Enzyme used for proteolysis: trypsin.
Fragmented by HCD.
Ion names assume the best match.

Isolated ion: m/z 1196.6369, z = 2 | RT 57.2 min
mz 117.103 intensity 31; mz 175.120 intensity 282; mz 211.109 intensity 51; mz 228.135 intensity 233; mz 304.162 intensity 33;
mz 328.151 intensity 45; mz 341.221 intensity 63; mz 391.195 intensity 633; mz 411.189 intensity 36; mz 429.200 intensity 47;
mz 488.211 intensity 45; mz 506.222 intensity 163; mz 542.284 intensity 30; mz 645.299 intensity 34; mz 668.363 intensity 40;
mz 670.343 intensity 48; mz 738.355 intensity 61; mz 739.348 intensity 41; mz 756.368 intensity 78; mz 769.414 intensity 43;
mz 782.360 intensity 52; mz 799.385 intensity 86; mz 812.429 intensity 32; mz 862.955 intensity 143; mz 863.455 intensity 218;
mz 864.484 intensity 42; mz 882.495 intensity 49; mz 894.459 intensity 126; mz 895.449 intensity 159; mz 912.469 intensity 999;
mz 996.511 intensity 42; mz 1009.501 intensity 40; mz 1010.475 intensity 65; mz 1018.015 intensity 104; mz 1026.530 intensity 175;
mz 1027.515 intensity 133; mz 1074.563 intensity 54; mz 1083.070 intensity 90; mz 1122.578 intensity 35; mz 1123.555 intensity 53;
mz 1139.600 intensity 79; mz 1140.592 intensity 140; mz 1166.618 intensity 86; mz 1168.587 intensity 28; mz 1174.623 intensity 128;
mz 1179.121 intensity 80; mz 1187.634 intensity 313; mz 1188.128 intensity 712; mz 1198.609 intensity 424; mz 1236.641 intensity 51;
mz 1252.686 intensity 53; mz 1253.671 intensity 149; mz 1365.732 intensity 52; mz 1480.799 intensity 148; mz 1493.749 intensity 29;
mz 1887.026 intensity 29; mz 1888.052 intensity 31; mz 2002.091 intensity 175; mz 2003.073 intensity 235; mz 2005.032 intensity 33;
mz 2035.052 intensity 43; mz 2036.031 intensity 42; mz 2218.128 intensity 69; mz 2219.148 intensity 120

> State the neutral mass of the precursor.
2391.259 Da, which is the difference m/z − 1.00728 multiplied by 2.

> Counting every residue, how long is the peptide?
20 residues.

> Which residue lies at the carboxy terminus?
R, arginine.

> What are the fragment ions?
y1 175.120, y2 304.162, y3 391.195, y4 506.222, y6 799.385, y7 912.469, y10 1253.671, y13²⁺ 812.429, y14²⁺ 862.955, y17²⁺ 1026.530, y18²⁺ 1083.070, b2 228.135, b3 341.221, b6 668.363, b7 769.414, b8 882.495, b10 1139.600, b11 1252.686, b13 1480.799, b19 2218.128, y4-H2O 488.211, y5-NH3 645.299, y6-NH3 782.360, y7-H2O 894.459, y7-NH3 895.449, y8-NH3 1010.475, y9-NH3 1123.555, y10-NH3 1236.641, y12-NH3 1493.749, y17-NH3²⁺ 1018.015, y18-NH3²⁺ 1074.563, b2-NH3 211.109, b8-H2O 864.484, b10-NH3 1122.578, precursor-H2O²⁺ 1187.634, precursor-NH3²⁺ 1188.128, internal PTE 328.151, internal PTET 429.200, internal PTETL 542.284, internal PTETLQ 670.343, y14²⁺ iso1 863.455, b19 iso1 2219.148

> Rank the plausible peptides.
  VQLPTETLQELLDLHRDSER [very high]

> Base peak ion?
m/z 912.469 is identified as y7, representing the last 7 residues (LHRDSER), charge 1+.

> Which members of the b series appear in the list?
b2, b3, b6, b7, b8, b10, b11, b13 and b19.